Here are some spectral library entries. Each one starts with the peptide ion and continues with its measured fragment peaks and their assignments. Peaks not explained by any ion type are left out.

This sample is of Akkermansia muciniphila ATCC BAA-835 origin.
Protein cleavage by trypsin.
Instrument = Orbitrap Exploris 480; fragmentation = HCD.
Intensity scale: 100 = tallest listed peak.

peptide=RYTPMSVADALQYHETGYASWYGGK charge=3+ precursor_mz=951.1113
<peaks>
261.156(100) <y3>;
945.445(100) <p-NH3 3+>;
1021.478(85) <b9>;
424.219(84) <y4>;
881.918(76) <b15 2+>;
1089.503(75) <y10>;
110.071(73) <imm(H)>;
1218.544(69) <y11>;
1092.516(61) <b10>;
678.303(58) <y12 2+>;
136.076(53) <imm(Y)>;
1333.658(51) <b12>;
1355.606(50) <y12>;
1496.721(49) <b13>;
817.393(43) <b14 2+>;
988.454(43) <y9>;
1112.515(42) <b20-H2O 2+>;
1121.524(41) <b20 2+>;
1078.011(41) <b19 2+>;
945.116(41) <p-H2O 3+>;
932.438(40) <b16 2+>;
546.760(40) <b10 2+>;
129.102(38) <y1-H2O>;
1042.488(38) <b18 2+>;
159.092(36) <imm(W)>;
511.242(36) <b9 2+>;
915.931(36) <y16 2+>;
204.134(33) <y2>;
610.299(32) <y5>;
697.328(32) <y6>;
960.951(32) <b17 2+>;
759.835(31) <y13 2+>;
768.367(26) <y7>;
147.113(25) <y1>;
1518.661(25) <y13>;
835.416(23) <b7>;
421.221(20) <b3>;
1206.040(20) <b21-NH3 2+>;
931.435(19) <y8>;
906.452(19) <b8>;
1214.550(17) <b21 2+>;
101.071(16) <imm(Q)>;
409.206(16) <b7-H2O 2+>;
736.345(16) <b6>;
603.306(15) <b11 2+>;
649.313(15) <b5>;
815.358(15) <y14-NH3 2+>;
1296.097(15) <b22 2+>;
823.869(14) <y14 2+>;
267.109(13) <internal HE>
</peaks>
Est. probability: 99%